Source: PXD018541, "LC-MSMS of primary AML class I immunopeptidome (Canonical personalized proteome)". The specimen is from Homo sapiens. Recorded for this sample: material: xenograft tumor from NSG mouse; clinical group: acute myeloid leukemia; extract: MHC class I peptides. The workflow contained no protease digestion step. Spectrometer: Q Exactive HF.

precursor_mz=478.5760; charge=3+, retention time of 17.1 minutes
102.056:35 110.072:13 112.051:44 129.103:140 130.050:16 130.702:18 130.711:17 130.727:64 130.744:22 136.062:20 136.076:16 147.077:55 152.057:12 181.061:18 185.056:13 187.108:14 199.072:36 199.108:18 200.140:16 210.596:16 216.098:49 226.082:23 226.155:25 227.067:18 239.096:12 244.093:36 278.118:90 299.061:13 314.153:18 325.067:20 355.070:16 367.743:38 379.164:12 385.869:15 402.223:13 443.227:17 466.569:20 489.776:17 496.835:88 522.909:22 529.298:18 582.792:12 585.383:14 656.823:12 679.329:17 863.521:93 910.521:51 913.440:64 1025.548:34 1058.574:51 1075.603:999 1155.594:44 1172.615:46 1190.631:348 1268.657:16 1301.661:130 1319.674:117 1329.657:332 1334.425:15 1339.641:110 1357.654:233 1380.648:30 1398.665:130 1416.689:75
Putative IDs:
1. NEDPDEKRRKF (confident, 99%)
Chemical formula: C60H96N20O21; Matched intensity: 49%; Source protein: Cyclic AMP-dependent transcription factor ATF-2 (ATF2, P15336); Protein positions: 348-358; Neutral mass: 1432.706 Da; Residues whose order the peaks leave open: K7-F11
Ion assignments:
367.74  y5^2
863.52  y6
489.78  y7^2
1075.60  y8
1190.63  y9
1319.67  y10
244.09  b2
1058.57  y8-NH3
529.30  y8-H2O^2
1172.62  y9-H2O
1301.66  y10-H2O
226.08  b2-H2O
227.07  b2-NH3
216.10  a2
102.06  imm E